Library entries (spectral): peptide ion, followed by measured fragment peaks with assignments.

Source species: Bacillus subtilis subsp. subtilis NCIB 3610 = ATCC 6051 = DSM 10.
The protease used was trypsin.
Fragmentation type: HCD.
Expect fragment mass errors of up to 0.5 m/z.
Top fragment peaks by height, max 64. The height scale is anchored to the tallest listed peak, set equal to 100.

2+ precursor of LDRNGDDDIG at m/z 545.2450
  201.08(6%) = a2
  215.12(3%)
  222.18(4%)
  229.14(5%) = b2
  230.14(3%)
  231.11(3%)
  234.11(6%)
  240.19(4%)
  243.13(3%)
  246.10(5%)
  248.18(14%)
  257.18(12%)
  258.11(3%)
  262.15(3%)
  282.15(6%)
  286.19(6%) = y3-H2O
  298.21(7%)
  300.13(4%)
  345.41(3%)
  361.15(10%)
  371.19(7%)
  381.30(4%)
  385.25(5%) = b3
  389.08(6%)
  393.91(6%)
  399.23(12%)
  428.23(4%)
  432.44(4%)
  442.60(6%)
  448.22(3%)
  451.22(23%) = b8 2+
  467.08(3%)
  471.17(3%)
  482.00(3%)
  484.51(3%)
  485.34(5%)
  493.76(13%)
  499.11(5%)
  500.21(4%)
  501.31(3%)
  502.08(3%)
  509.22(4%)
  513.49(3%)
  517.13(4%)
  527.34(25%)
  528.40(6%)
  536.66(9%)
  592.30(4%)
  671.19(6%) = b6
  673.17(6%)
  674.15(3%)
  715.31(3%)
  786.33(9%) = b7
  788.18(10%)
  800.25(6%)
  802.24(7%)
  816.25(4%)
  829.31(8%)
  833.22(3%)
  834.41(17%)
  883.19(3%)
  884.16(5%)
  901.29(100%) = b8
  902.41(33%) = b8 isotope
Chance of being right: 95%

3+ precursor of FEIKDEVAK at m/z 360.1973
  201.15(16%)
  215.19(67%)
  217.07(10%)
  218.18(77%) = y2
  226.21(15%)
  227.12(10%)
  229.13(10%)
  231.14(11%)
  234.04(10%)
  242.19(15%)
  243.09(10%)
  244.07(16%)
  245.04(30%)
  249.09(100%) = a2
  249.99(16%)
  251.18(18%)
  252.34(11%)
  260.19(9%)
  270.70(21%)
  277.07(29%) = b2
  316.23(11%)
  317.27(41%) = y3 or b5 2+
  318.27(13%)
  325.25(14%)
  327.22(16%)
  328.21(29%)
  331.24(11%)
  334.99(11%)
  336.79(41%)
  342.11(18%)
  343.16(19%)
  344.13(23%)
  345.16(38%) = y6 2+
  345.98(9%)
  355.11(10%)
  357.10(9%)
  373.09(10%)
  385.13(11%)
  401.96(53%) = y7 2+
  415.10(10%)
  418.20(13%)
  428.23(20%)
  444.19(16%)
  446.13(28%) = y4
  448.26(14%)
  450.36(9%)
  454.21(13%)
  457.38(93%)
  468.22(29%)
  469.18(10%)
  472.16(19%)
  515.27(12%)
  543.18(22%)
  544.19(9%)
  561.14(95%) = y5
  562.12(23%) = y5 isotope
  597.13(22%)
  606.32(9%)
  615.18(10%)
  668.25(12%)
  671.28(9%)
  689.25(94%) = y6
  690.29(28%) = y6 isotope
  696.11(9%)
Chance of being right: 99%

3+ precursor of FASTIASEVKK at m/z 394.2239
  201.10(13%) = b2-H2O
  204.05(21%)
  215.14(19%)
  217.19(13%)
  219.14(33%) = b2
  228.14(23%)
  233.17(27%)
  237.15(15%)
  238.20(17%)
  242.12(21%)
  243.16(20%)
  246.06(15%)
  251.11(15%)
  254.01(14%)
  257.13(18%) = y2-H2O
  258.12(15%)
  259.29(100%)
  260.16(28%)
  261.07(13%)
  270.20(16%)
  275.19(37%) = y2
  278.09(16%) = a3
  284.11(17%)
  285.15(16%)
  286.19(13%)
  288.13(25%) = b3-H2O
  296.06(17%) = b6 2+ or y5 2+
  309.11(52%)
  316.16(15%)
  351.11(17%)
  361.16(32%)
  371.11(18%)
  374.28(22%) = y3
  379.16(30%)
  380.23(39%)
  381.25(36%)
  388.15(22%)
  389.19(33%) = b4-H2O
  462.04(17%)
  469.27(20%)
  472.15(23%)
  473.09(15%)
  481.97(22%) = y9 2+
  484.20(13%)
  490.26(20%)
  496.16(32%)
  501.23(16%)
  503.32(14%) = y4
  516.21(20%)
  517.18(39%) = y10 2+
  518.22(52%) = b10 2+
  528.08(22%)
  545.25(14%)
  581.11(27%)
  582.22(13%)
  590.26(45%) = y5
  591.24(20%)
  616.31(19%)
  617.25(30%)
  661.28(69%) = y6
  662.28(40%)
  675.25(35%)
  774.40(21%) = y7
  775.40(17%)
Chance of being right: 99%